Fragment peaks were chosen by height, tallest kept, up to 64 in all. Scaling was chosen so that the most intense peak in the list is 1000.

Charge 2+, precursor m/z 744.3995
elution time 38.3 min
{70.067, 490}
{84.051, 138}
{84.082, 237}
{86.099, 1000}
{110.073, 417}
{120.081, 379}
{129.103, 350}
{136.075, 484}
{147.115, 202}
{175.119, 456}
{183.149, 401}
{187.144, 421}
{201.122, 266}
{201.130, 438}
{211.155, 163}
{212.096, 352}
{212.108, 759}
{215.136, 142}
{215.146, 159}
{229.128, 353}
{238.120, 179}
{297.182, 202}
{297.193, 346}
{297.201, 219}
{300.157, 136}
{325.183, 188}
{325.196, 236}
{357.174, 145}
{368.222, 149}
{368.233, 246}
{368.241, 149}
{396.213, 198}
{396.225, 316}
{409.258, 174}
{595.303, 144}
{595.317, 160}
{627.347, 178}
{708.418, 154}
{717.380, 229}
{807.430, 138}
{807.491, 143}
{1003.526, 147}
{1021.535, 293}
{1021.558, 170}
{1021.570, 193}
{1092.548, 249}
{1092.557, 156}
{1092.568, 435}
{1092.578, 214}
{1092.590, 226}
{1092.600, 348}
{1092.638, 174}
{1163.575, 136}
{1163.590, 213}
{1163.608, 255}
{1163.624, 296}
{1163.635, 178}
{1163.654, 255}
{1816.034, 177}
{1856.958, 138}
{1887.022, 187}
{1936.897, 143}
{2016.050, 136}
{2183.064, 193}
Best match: GGPLAADVVLADYVK (90%)
Modified residues: none | Molecular formula: C68H110N16O21 | Calculated mass: 1486.8031 Da | Precursor error: -12.6 ppm | Intensity explained: 28% | Bond coverage: 5 of 14 | Precursor neutral mass: 1486.784 Da | Residues the ladder does not order: G1-L4, D7-L10, A11-V14
Annotation:
- imm. P, 70.07
- imm. K-NH3, 84.08
- imm. L/I, 86.10
- y1-H2O, 129.10
- imm. Y, 136.08
- y1, 147.12
- a4, 297.19
- internal-LAD, 300.16
- b4, 325.18
- b5, 396.23
- y5, 595.30
- y9-H2O, 1003.53
- y9, 1021.56
- y10, 1092.59
- y11, 1163.64

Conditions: The sample derives from Streptomyces globisporus. Mycelium sonicated in ammonium bicarbonate, TCA/acetone precipitation, DTT reduction, iodoacetamide alkylation, trypsin/LysC digestion; microflow C18 LC (90 min gradient) on a TripleTOF 5600, positive ESI, data-dependent acquisition. Digestion protease: trypsin. Analysis was carried out on TripleTOF 5600.